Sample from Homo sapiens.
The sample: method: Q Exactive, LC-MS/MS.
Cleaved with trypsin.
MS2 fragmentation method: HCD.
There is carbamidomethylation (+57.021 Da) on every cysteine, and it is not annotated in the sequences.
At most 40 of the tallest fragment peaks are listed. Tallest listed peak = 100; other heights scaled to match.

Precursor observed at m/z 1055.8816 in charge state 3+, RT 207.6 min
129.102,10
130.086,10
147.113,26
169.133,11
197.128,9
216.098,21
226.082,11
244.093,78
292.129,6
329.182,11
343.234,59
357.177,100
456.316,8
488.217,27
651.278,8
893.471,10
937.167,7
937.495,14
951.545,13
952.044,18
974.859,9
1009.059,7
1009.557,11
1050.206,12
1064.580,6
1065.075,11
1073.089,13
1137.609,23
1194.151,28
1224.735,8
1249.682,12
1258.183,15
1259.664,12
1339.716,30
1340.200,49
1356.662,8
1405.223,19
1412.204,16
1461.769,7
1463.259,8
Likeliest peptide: NELMYQLEQDHDLQAILQERELLPVK
P(correct): 99%
Modified residues: none; Monoisotopic mass: 3164.6176 Da; Error: +1.7 ppm; Intensity explained: 83%; Cleavages seen: 13 of 25; Taxon: Homo sapiens; Observed mass: 3164.623 Da; Order not fixed by the main ion series: N1-E2, H11-I16, L17-L22, P24-V25
Assignments:
- 129.10: y1-H2O
- 130.09: y1-NH3
- 147.11: y1
- 169.13: int PV-CO
- 197.13: int PV
- 216.10: a2
- 226.08: b2-H2O
- 244.09: b2
- 292.13: int YQ
- 329.18: a3
- 343.23: y3
- 357.18: b3
- 456.32: y4
- 488.22: b4
- 651.28: b5
- 951.55: y16²⁺
- 952.04: y16²⁺ iso1
- 1009.06: y17²⁺
- 1009.56: y17²⁺ iso1
- 1050.21: p-NH3³⁺
- 1064.58: y18-NH3²⁺
- 1065.08: y18-NH3²⁺ iso1
- 1073.09: y18²⁺
- 1137.61: y19²⁺
- 1194.15: y20²⁺
- 1224.74: y10
- 1258.18: y21²⁺
- 1339.72: y22²⁺
- 1405.22: y23²⁺
- 1412.20: b23²⁺
- 1461.77: y24²⁺